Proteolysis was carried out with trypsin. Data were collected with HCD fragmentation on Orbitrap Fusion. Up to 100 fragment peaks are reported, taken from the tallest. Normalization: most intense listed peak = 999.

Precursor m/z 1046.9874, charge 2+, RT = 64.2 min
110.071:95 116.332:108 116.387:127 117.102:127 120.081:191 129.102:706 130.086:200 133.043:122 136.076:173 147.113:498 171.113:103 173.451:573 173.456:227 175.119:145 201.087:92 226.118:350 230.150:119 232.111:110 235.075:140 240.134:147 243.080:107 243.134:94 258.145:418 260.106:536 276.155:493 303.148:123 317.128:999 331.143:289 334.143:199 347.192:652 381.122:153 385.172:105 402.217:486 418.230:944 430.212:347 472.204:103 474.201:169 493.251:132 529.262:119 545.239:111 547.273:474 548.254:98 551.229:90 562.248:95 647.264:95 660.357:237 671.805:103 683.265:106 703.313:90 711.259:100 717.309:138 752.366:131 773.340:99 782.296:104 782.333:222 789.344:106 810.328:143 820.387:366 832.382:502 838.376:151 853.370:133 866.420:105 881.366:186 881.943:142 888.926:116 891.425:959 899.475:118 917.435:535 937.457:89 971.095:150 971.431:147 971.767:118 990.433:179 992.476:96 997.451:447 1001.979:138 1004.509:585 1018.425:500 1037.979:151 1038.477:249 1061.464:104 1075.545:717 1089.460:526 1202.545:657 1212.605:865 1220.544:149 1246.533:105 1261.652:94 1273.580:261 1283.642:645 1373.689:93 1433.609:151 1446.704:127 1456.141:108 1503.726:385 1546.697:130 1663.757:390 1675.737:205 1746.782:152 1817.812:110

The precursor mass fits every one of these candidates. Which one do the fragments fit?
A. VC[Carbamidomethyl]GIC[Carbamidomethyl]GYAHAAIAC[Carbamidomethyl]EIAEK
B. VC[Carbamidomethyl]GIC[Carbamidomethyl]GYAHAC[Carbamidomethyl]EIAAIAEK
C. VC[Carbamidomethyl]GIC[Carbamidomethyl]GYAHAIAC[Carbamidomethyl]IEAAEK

Answer: C

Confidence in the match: confident, 99%
Fragment annotation: 110.071 = immonium H; 129.102 = y1-H2O+; 130.086 = y1-NH3+; 133.043 = immonium C(cam); 136.076 = immonium Y; 147.113 = y1+; 171.113 = GI internal; 201.087 = EA internal; 232.111 = a2+; 243.134 = IE internal; 258.145 = y2-H2O+; 260.106 = b2+; 276.155 = y2+; 317.128 = b3+; 331.143 = C[Carbamidomethyl]GI internal; 347.192 = y3+; 381.122 = C[Carbamidomethyl]GY internal; 402.217 = a4+; 418.230 = y4+; 430.212 = b4+; 474.201 = AC[Carbamidomethyl]IE internal; 529.262 = y5-H2O+; 545.239 = b10++; 547.273 = y5+; 647.264 = b6+; 660.357 = y6+; 717.309 = b13++; 752.366 = y14++; 782.333 = a7+; 810.328 = b7+; 820.387 = y7+; 832.382 = y15++; 838.376 = b15++; 853.370 = a8+; 881.366 = b8+; 888.926 = y16++; 891.425 = y8+; 917.435 = y17++; 990.433 = a9+; 997.451 = y18++; 1004.509 = y9+; 1018.425 = b9+; 1037.979 = prec-H2O++; 1038.477 = prec-NH3++; 1061.464 = a10+; 1075.545 = y10+; 1089.460 = b10+; 1202.545 = b11+; 1212.605 = y11+; 1273.580 = b12+; 1283.642 = y12+; 1433.609 = b13+; 1446.704 = y13+; 1503.726 = y14+; 1546.697 = b14+; 1663.757 = y15+; 1675.737 = b15+; 1746.782 = b16+; 1817.812 = b17+